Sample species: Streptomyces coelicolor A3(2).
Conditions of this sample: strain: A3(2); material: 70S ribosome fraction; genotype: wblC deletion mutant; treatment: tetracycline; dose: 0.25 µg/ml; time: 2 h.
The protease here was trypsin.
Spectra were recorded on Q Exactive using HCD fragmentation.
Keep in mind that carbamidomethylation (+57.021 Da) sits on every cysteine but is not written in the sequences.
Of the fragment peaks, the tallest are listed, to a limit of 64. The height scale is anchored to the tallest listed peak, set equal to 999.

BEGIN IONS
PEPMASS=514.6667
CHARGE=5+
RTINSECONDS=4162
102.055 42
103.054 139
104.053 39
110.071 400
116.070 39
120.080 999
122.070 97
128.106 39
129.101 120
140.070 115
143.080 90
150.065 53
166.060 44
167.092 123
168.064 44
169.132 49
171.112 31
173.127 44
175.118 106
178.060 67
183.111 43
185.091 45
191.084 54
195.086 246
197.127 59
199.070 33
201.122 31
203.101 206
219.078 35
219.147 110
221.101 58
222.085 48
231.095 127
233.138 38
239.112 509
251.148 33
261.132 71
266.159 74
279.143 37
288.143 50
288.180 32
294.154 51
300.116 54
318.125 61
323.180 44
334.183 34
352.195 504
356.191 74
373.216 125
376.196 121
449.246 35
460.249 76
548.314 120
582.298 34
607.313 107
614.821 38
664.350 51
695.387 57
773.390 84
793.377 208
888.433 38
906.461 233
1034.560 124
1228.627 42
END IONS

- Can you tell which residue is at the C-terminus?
  Arginine, i.e. R.

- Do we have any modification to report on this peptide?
  No, none to report.

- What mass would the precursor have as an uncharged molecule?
  2568.297 Da, where the mass equals 5 times (m/z − 1.00728).

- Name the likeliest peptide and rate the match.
  THIPVFVTESMVGHKLGEFSPTR, 99%

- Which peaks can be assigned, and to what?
  175.12 y1 +R, 373.22 y3 +PT, 460.25 y4 +S, 607.31 y5 +F, 793.38 y7 +GE, 906.46 y8 +L, 1034.56 y9 +K, 1228.63 y11 +GH, 614.82 y11^2+, 664.35 y12^2+ +V, 773.39 y14^2+ +SM, 888.43 y16^2+ +TE, 239.11 b2 +TH, 352.20 b3 +I, 449.25 b4 +P, 548.31 b5 +V, 695.39 b6 +F, 356.19 y3-NH3, 221.10 b2-H2O, 334.18 b3-H2O, 167.09 internal GH-CO, 169.13 internal PV-CO, 171.11 internal LG, 173.13 internal VT-CO, 183.11 internal VT-H2O, 185.09 internal SP, 191.08 internal SM-CO, 195.09 internal GH, 197.13 internal PV, 201.12 internal VT, 203.10 internal TE-CO, 219.08 internal SM, 231.10 internal TE, 251.15 internal HI, 266.16 internal HK, 294.15 internal VGH, 300.12 internal TES-H2O, 318.13 internal TES, 323.18 internal GHK, 102.06 imm(E), 104.05 imm(M), 110.07 imm(H), 120.08 imm(F)

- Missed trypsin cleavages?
  The enzyme failed to cut after K15, giving a count of 1.

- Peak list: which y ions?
  y1, y3, y4, y5, y7, y8, y9, y11, y12, y14 and y16.

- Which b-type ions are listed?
  b2, b3, b4, b5 and b6.